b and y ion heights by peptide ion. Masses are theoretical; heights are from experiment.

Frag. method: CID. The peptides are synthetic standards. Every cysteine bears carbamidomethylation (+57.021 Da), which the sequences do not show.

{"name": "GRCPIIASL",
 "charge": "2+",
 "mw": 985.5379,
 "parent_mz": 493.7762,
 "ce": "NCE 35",
 "mz_array": [214.1299, 219.1339, 236.1103, 290.1711, 292.6523, 349.1943, 374.1605, 384.7129, 403.2551, 428.2289, 465.2655, 471.2133, 516.3392, 584.2973, 613.3920, 697.3814, 768.4185, 773.4226, 855.4506, 929.5237],
 "intensity_array": [2, 33, 1, 16, 1, 3, 2, 22, 11, 100, 11, 9, 1, 18, 2, 51, 49, 3, 11, 1],
 "ann": ["b2", "y2", "b4++", "y3", "b5++", "b6++", "b3", "b7++", "y4", "b8++", "y8++", "b4", "y5", "b5", "y6", "b6", "b7", "y7", "b8", "y8"]}

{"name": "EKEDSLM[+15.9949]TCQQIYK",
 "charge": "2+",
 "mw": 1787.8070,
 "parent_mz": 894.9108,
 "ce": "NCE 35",
 "mz_array": [258.1448, 310.1761, 387.1874, 423.2602, 425.1866, 502.2144, 544.2492, 551.3188, 589.2464, 619.7550, 644.3073, 679.3774, 701.8207, 702.3304, 740.3264, 766.3420, 821.8580, 830.3895, 839.4080, 849.3658, 940.4557, 950.4135, 1087.4911, 1110.4442, 1200.5752, 1238.5028, 1287.6072, 1366.5614, 1402.6342, 1479.6454, 1531.6768, 1642.7087],
 "intensity_array": [1, 40, 15, 18, 1, 29, 1, 16, 4, 3, 4, 22, 3, 13, 6, 14, 15, 62, 51, 23, 100, 6, 76, 6, 32, 10, 74, 14, 33, 38, 34, 9],
 "ann": ["b2", "y2", "b3", "y3", "b7++", "b4", "y8++", "y4", "b5", "b10++", "y10++", "y5", "y11++", "b6", "b12++", "y12++", "b13++", "y13++", "y6", "b7", "y7", "b8", "y8", "b9", "y9", "b10", "y10", "b11", "y11", "b12", "y12", "b13"]}

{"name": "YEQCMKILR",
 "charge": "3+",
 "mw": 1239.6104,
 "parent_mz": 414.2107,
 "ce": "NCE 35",
 "mz_array": [175.1190, 201.1472, 265.1947, 288.2030, 293.1132, 401.2871, 410.7302, 420.6726, 421.1718, 474.7595, 477.2146, 529.3820, 533.7567, 539.2808, 660.4225, 712.2429, 820.4532, 840.3379, 953.4219],
 "intensity_array": [2, 1, 39, 4, 26, 8, 1, 1, 1, 100, 1, 5, 1, 61, 1, 1, 1, 1, 1],
 "ann": ["y1", "y3++", "y4++", "y2", "b2", "y3", "y6++", "b6++", "b3", "y7++", "b7++", "y4", "b8++", "y8++", "y5", "b5", "y6", "b6", "b7"]}

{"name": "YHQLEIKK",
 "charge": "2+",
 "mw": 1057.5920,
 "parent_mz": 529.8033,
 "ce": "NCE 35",
 "mz_array": [259.1708, 275.2078, 301.1295, 336.1610, 388.2918, 429.1881, 448.2716, 456.7505, 517.3344, 542.2722, 630.4185, 671.3148, 758.4771, 784.3988, 895.5359, 912.4938],
 "intensity_array": [1, 5, 95, 1, 21, 23, 66, 1, 8, 5, 28, 30, 100, 43, 3, 25],
 "ann": ["y4++", "y2", "b2", "b5++", "y3", "b3", "y7++", "b7++", "y4", "b4", "y5", "b5", "y6", "b6", "y7", "b7"]}

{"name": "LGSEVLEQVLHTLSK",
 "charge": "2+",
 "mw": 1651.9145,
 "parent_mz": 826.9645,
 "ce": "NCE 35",
 "mz_array": [234.1448, 258.1448, 347.2289, 387.1874, 399.2476, 448.2766, 463.2769, 486.2558, 527.7982, 584.3402, 585.3355, 599.3399, 603.3299, 633.8745, 653.8537, 698.3958, 698.4196, 710.3958, 728.3825, 741.9117, 753.9117, 770.4225, 797.4880, 856.4411, 925.5466, 955.5095, 1054.5891, 1068.5935, 1167.6732, 1205.6525, 1266.7416, 1306.7002, 1395.7842, 1419.7842, 1482.8163, 1506.8163, 1539.8376],
 "intensity_array": [4, 1, 10, 7, 1, 37, 1, 14, 1, 7, 62, 8, 3, 11, 8, 73, 73, 10, 11, 26, 8, 25, 42, 14, 51, 27, 94, 25, 100, 50, 23, 17, 2, 25, 1, 14, 1],
 "ann": ["y2", "b3", "y3", "b4", "y7++", "y4", "y8++", "b5", "y9++", "y10++", "y5", "b6", "b11++", "y11++", "b12++", "y12++", "y6", "b13++", "b7", "y13++", "b14++", "y14++", "y7", "b8", "y8", "b9", "y9", "b10", "y10", "b11", "y11", "b12", "y12", "b13", "y13", "b14", "y14"]}

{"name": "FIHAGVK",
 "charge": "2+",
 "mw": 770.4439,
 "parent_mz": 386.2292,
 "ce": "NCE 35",
 "mz_array": [147.1128, 187.6235, 235.1315, 246.1812, 256.1530, 261.1598, 303.2027, 312.6950, 313.1765, 374.2398, 398.2187, 469.2558, 511.2987, 526.2772, 624.3828, 625.3456],
 "intensity_array": [6, 1, 1, 9, 37, 22, 6, 6, 2, 21, 11, 3, 100, 5, 5, 19],
 "ann": ["y1", "y4++", "b4++", "y2", "y5++", "b2", "y3", "y6++", "b6++", "y4", "b3", "b4", "y5", "b5", "y6", "b6"]}